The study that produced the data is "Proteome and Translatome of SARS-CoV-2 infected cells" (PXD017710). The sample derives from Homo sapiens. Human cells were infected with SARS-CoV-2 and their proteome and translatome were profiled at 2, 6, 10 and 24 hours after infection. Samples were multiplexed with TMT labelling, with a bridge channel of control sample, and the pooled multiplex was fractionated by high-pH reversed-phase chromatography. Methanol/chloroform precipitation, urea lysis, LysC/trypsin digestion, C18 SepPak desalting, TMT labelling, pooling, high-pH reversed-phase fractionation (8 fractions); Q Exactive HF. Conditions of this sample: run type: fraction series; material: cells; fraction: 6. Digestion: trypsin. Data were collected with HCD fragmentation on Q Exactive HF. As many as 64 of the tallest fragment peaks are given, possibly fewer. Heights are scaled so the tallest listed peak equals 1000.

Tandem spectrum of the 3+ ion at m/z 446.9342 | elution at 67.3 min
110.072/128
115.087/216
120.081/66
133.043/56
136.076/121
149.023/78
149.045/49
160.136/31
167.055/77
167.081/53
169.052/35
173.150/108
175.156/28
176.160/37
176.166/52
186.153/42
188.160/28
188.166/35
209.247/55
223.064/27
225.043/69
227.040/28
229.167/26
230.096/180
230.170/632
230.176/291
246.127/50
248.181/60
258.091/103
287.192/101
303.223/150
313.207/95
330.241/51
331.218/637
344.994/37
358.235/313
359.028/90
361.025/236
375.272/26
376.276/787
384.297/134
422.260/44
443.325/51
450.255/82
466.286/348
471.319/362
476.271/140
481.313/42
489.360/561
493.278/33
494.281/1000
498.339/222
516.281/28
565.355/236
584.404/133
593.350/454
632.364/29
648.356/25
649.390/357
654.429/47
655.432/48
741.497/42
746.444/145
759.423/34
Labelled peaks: 376.276 = y1 +K[TMT6plex], 489.360 = y2 +L, 649.390 = y3 +C[Carbamidomethyl], 746.444 = y4 +P, 331.218 = b1 +[TMT6plex]-T, 494.281 = b2 +Y, 593.350 = b3 +V, 632.364 = y3-NH3, 476.271 = b2-H2O, 303.223 = a1, 466.286 = a2, 565.355 = a3, 230.096 = int PC[Carbamidomethyl]-CO, 258.091 = int PC[Carbamidomethyl], 133.043 = immonium C(cam), 136.076 = immonium Y, 230.170 = cleaved tag
Likeliest peptide: [TMT6plex]-TYVPC[Carbamidomethyl]LK[TMT6plex]
Probability correct: 99%
Modified residues: a TMT 6/10/11-plex tag on the N-terminus, carbamidomethylation on C5 and a TMT 6/10/11-plex tag on K7
Theoretical neutral mass: 1337.7783 Da
Error: +1.9 ppm
Share of listed intensity explained: 60%
Bonds covered: 6 of 6
Species: Homo sapiens
Measured neutral mass: 1337.781 Da